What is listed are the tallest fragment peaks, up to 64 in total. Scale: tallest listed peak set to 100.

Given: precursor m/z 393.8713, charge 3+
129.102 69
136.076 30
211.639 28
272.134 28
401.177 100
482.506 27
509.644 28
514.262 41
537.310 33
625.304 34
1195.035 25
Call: RDEIEDFKK
Confidence: confident, 99%
Chemical formula: C51H82N14O18; Precursor error: -0.9 ppm; Share of listed intensity explained: 75%; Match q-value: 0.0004; Protein match: Lactate dehydrogenase (CPZ25_012610, A0A4P9C944); Protein positions: 11-19; Protein's organism: Eubacterium maltosivorans; Neutral mass: 1178.592 Da; Stretches of unproven order: R1-D2, F7-K9
Interpreted peaks: 211.639 -> y3²⁺, 537.310 -> y4, 272.134 -> b2, 401.177 -> b3, 514.262 -> b4, 129.102 -> y1-H2O, 625.304 -> b5-H2O

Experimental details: The sample material stems from Eubacterium maltosivorans. Conditions of this sample: material: cells; medium: basal medium with 2.5 g/L peptone and 2.5 g/L yeast extract; time: late exponential phase. Protein cleavage by trypsin. Fragmentation: HCD; instrument: Orbitrap Exploris 480.